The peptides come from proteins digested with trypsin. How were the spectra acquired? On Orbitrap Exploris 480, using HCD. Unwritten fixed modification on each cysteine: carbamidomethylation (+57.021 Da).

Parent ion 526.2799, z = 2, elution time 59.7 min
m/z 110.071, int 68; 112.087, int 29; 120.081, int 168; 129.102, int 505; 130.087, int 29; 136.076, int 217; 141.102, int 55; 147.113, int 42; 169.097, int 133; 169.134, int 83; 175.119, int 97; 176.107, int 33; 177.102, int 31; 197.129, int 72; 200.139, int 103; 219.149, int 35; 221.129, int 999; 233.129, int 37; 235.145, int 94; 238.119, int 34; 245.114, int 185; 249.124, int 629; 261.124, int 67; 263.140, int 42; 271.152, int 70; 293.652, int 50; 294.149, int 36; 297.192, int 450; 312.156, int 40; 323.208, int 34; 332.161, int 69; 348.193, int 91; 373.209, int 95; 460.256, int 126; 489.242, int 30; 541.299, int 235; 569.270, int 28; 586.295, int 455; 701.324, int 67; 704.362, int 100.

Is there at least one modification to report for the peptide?
Negative.

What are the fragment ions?
245.114  y2
373.209  y3
541.299  y5
271.152  y5^2
704.362  y6
249.124  b2
348.193  b3
221.129  a2
141.102  int. PA-28
169.097  int. PA
200.139  int. AK
233.129  int. YP-28
235.145  int. VY-28
261.124  int. YP
263.140  int. VY
297.192  int. PAK
332.161  int. YPA
460.256  int. YPAK
120.081  immonium F
136.076  immonium Y

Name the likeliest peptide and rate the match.
* TFVYPAKPE: probable, 90%